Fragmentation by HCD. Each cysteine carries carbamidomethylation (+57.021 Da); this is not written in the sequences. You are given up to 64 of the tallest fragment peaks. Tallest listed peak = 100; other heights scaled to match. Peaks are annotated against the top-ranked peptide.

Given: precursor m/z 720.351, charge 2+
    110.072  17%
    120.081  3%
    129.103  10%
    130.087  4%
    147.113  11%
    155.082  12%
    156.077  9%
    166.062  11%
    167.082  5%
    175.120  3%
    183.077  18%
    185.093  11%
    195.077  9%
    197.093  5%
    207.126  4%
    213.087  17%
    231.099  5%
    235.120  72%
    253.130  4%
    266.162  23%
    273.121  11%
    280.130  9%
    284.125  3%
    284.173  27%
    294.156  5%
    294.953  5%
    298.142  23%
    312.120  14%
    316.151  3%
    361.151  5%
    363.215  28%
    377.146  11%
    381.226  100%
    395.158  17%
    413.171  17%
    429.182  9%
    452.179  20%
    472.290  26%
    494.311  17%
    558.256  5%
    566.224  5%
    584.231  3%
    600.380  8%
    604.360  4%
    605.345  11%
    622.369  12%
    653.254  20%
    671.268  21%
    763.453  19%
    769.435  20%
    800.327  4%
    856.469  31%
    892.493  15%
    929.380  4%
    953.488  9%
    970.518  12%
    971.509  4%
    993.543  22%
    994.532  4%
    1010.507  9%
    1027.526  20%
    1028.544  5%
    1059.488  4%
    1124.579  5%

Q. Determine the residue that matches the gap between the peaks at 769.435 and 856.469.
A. The gap amounts to 87.034; the matching residue is serine (S) at residue mass 87.032.

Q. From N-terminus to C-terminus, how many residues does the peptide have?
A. The peptide is 13 residues long.

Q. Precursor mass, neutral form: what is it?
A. Computed: 1438.687 Da. Method: (m/z − 1.00728) × 2.

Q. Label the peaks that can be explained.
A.
147.113 → y1 +K
284.173 → y2 +H
381.226 → y3 +P
494.311 → y4 +L
622.369 → y5 +Q
769.435 → y6 +F
856.469 → y7 +S
970.518 → y8 +N
1027.526 → y9 +G
183.077 → b2 +(pyro)-QA
312.120 → b3 +E
413.171 → b4 +T
584.231 → b6 +GN
671.268 → b7 +S
1059.488 → b10 +FQL
129.103 → y1-H2O
130.087 → y1-NH3
266.162 → y2-H2O
363.215 → y3-H2O
605.345 → y5-NH3
953.488 → y8-NH3
1010.507 → y9-NH3
395.158 → b4-H2O
452.179 → b5-H2O
566.224 → b6-H2O
653.254 → b7-H2O
800.327 → b8-H2O
929.380 → b9-NH3
155.082 → a2
284.125 → a3
207.126 → internal PH-CO
213.087 → internal ET-H2O
231.099 → internal ET
235.120 → internal PH
273.121 → internal TGN
110.072 → imm H
120.081 → imm F

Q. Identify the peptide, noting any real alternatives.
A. {"(pyro)-QAETGNSFQLPHK": "99%"}

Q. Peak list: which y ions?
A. y1, y2, y3, y4, y5, y6, y7, y8 and y9.

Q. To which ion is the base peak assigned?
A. The identity of the m/z 381.226 peak is y3: the last 3 residues (PHK), charge 1+.

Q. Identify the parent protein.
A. Insulin-like peptide INSL5 (INSL5, Q9Y5Q6), residues 58 to 70.